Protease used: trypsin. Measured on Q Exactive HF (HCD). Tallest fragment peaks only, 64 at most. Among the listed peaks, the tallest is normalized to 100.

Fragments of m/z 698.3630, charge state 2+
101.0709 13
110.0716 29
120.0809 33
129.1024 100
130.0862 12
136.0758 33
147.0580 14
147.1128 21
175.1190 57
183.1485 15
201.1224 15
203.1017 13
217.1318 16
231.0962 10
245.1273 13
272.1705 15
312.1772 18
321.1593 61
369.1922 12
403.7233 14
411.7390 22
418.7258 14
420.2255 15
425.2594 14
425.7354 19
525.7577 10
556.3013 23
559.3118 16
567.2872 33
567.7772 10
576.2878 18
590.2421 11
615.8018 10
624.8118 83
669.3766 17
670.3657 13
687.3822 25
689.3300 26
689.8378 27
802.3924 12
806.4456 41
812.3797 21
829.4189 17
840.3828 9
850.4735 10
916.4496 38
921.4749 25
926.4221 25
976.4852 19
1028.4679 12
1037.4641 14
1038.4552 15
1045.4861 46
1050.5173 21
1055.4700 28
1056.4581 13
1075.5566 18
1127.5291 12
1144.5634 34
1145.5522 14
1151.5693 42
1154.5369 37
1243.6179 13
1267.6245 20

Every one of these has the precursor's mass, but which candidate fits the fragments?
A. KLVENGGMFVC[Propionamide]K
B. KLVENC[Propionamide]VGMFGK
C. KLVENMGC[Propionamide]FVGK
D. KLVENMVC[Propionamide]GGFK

A, sequence KLVENGGMFVC[Propionamide]K. Matched b and y ions by option: 12 for A, 6 for B, 6 for C and 6 for D.

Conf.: 90%
Explained peaks:
120.08  imm F
129.10  y1-H2O
130.09  y1-NH3
147.11  y1
312.18  b6-H2O(2+)
321.16  y2
420.23  y3
567.29  y4
689.84  p-NH3(2+)
812.38  y7
829.42  b8
926.42  y8
976.49  b9
1037.46  y9-H2O
1038.46  y9-NH3
1055.47  y9
1075.56  b10
1154.54  y10
1267.62  y11